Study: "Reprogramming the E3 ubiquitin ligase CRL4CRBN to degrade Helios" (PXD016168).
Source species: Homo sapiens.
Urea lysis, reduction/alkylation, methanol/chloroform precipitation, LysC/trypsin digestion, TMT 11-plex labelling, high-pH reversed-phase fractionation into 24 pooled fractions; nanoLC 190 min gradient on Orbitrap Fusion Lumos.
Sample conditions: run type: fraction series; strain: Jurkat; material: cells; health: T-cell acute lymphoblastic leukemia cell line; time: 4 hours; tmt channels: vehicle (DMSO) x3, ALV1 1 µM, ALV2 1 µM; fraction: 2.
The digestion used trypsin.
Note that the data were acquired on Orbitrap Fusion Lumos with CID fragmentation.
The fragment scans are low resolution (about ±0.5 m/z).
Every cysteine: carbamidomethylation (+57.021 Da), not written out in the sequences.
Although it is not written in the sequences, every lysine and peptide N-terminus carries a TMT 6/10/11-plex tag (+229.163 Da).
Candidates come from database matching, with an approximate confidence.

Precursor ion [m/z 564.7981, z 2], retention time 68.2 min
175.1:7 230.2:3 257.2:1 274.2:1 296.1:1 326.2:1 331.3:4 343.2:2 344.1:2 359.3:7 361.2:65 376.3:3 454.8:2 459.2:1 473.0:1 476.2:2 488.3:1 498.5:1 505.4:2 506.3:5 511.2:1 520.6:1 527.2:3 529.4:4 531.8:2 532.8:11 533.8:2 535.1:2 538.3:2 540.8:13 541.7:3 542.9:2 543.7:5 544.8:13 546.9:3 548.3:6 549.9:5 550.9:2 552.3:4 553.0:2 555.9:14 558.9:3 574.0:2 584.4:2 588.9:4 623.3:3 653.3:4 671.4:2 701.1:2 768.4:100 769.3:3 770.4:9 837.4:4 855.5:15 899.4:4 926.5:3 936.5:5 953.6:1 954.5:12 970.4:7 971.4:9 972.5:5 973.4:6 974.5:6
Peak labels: 175.1 = y1; 274.2 = y2; 331.3 = a1; 359.3 = b1; 361.2 = y3; 506.3 = b2; 555.9 = p-H2O 2+; 623.3 = y5; 653.3 = b3; 768.4 = b4; 769.3 = b4 iso1; 770.4 = y6; 837.4 = b5-H2O; 855.5 = b5; 926.5 = a6; 936.5 = b6-H2O; 954.5 = b6
Shortlist: {"EFFDSVR": 0.99}
Modifications: only the fixed ones; Molecular formula: C49[13C]4H78N11[15N]O15; Theoretical neutral mass: 1127.5814 Da; Explained intensity: 62%; Cleavages seen: 6 of 6; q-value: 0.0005